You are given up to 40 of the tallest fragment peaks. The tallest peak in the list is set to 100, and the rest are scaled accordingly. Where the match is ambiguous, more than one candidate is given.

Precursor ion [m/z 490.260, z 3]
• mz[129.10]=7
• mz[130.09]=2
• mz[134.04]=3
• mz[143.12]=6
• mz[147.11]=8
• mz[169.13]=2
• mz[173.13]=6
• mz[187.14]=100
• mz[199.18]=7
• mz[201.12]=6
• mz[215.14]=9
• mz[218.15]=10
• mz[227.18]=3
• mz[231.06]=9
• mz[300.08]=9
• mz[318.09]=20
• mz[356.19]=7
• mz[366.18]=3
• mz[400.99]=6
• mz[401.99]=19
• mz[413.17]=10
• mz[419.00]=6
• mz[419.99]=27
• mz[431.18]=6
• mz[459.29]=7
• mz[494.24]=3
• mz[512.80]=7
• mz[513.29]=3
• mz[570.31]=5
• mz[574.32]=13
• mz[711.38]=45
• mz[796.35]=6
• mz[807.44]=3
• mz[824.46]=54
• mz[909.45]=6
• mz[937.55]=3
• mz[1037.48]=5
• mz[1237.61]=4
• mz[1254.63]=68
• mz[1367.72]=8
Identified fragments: 129.10 y1-H2O, 130.09 y1-NH3, 147.11 y1, 187.14 a2, 199.18 internal IL-CO, 201.12 y2-NH3, 215.14 b2, 218.15 y2, 227.18 internal IL, 231.06 internal DD, 300.08 internal DDS-H2O, 318.09 internal DDS, 356.19 y6++, 366.18 internal LHD, 431.18 internal LDDS, 459.29 y4, 494.24 internal HDLQ, 512.80 y9++, 570.31 y10++, 574.32 y5, 711.38 y6, 807.44 y7-NH3, 824.46 y7, 937.55 y8, 1237.61 y11-NH3, 1254.63 y11, 1367.72 y12
Peptide matches:
  TLDDSILHDLQAK, 99%
Modifications: none
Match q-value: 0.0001
Taxon: Trichoplusia ni
Stretches of unproven order: L10-Q11

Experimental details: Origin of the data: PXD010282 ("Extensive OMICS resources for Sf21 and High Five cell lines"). The study covers Spodoptera frugiperda and Trichoplusia ni. Sample details: strain: High Five; material: cells; extract: tryptic peptides, high pH reversed-phase prefractionated; method: MaxQuant Andromeda peak list, HCD FTMS. Enzymatic digestion was performed using trypsin. Multiply charged fragments may be listed at their singly charged m/z, since the data were charge-deconvoluted.